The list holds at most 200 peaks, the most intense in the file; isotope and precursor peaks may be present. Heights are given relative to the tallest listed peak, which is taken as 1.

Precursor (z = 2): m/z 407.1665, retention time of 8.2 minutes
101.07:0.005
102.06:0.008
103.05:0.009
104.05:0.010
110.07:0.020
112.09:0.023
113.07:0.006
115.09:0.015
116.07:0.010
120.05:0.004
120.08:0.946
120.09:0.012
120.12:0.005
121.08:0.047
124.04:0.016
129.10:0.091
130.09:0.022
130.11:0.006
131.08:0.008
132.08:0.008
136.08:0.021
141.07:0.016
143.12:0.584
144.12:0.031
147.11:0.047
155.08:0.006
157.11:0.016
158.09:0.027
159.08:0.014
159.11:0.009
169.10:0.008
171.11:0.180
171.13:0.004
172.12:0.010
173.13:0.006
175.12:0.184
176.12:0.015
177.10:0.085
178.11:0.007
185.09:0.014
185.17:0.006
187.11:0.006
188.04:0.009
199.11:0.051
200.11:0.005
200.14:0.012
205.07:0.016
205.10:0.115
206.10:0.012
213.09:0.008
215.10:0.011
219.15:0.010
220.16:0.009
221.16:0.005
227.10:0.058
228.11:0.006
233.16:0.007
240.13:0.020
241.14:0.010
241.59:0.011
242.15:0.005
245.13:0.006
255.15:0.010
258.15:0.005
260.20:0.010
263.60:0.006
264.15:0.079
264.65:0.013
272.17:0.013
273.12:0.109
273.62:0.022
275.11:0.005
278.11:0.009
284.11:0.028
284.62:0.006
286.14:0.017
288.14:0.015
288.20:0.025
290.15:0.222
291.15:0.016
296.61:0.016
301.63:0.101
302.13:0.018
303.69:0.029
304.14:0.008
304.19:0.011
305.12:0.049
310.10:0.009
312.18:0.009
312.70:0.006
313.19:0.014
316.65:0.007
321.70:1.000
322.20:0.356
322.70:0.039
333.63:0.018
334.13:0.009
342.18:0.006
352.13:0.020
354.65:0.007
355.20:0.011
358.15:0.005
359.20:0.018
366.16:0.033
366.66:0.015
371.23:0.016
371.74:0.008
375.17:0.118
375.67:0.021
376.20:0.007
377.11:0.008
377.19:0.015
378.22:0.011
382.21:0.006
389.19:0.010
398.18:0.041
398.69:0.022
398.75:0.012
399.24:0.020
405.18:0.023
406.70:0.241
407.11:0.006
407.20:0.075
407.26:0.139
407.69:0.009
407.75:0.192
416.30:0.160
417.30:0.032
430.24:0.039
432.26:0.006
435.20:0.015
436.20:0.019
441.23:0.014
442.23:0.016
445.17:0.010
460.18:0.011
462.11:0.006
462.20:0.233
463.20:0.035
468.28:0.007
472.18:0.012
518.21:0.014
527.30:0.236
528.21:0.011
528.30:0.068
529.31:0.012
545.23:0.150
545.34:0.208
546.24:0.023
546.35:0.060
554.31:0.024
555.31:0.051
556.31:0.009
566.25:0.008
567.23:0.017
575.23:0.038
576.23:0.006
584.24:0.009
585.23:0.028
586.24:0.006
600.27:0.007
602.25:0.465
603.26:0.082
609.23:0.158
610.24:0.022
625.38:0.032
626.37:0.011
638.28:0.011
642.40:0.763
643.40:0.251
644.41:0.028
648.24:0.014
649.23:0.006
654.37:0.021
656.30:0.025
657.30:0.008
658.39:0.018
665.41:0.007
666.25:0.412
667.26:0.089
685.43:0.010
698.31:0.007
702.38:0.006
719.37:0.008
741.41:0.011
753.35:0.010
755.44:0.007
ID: FGM(ox)GDDR (confidence 99%)
Theoretical neutral mass: 812.3123 Da; Share of listed intensity explained: 38%; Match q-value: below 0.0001; Protein: Iron-sulfur cluster-binding/ATPase domain protein (DVU_2104, Q72A93); Residues: 238-244; Protein's organism: Nitratidesulfovibrio vulgaris; Order not fixed by the main ion series: none
Peaks accounted for: 175.12 (y1+ +R); 290.15 (y2+ +D); 405.18 (y3+ +D); 462.20 (y4+ +G); 609.23 (y5+ +M(ox)); 305.12 (y5++); 666.25 (y6+ +G); 333.63 (y6++); 205.10 (b2+ +FG); 352.13 (b3+ +M(ox)); 157.11 (y1-H2O+); 158.09 (y1-NH3+); 273.12 (y2-NH3+); 445.17 (y4-NH3+); 545.23 (y5-CH4SO+); 296.61 (y5-NH3++); 602.25 (y6-CH4SO+); 648.24 (y6-H2O+); 649.23 (y6-NH3+); 301.63 (y6-CH4SO++); 288.14 (b3-CH4SO+); 460.18 (b5-CH4SO+); 177.10 (a2+); 375.17 (precursor-CH4SO++); 377.11 (int(GM(ox)GD)); 104.05 (immonium M); 112.09 (immonium R-NH3); 120.08 (immonium F); 121.08 (immonium F M+1); 176.12 (y1+ M+1); 178.11 (a2+ M+1); 206.10 (b2+ M+1); 291.15 (y2+ M+1); 302.13 (y6-CH4SO++ M+1); 334.13 (y6++ M+1); 375.67 (precursor-CH4SO++ M+1); 463.20 (y4+ M+1); 546.24 (y5-CH4SO+ M+1); 603.26 (y6-CH4SO+ M+1); 667.26 (y6+ M+1)

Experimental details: Species in the dataset: Nitratidesulfovibrio vulgaris str. Hildenborough and Methanococcus maripaludis S2. Sample details: material: whole cells; medium: CCMA medium, anaerobic, 37 °C; time: stationary phase. The peptides come from proteins digested with trypsin. Spectra were acquired by HCD fragmentation; the instrument was Orbitrap Exploris 480.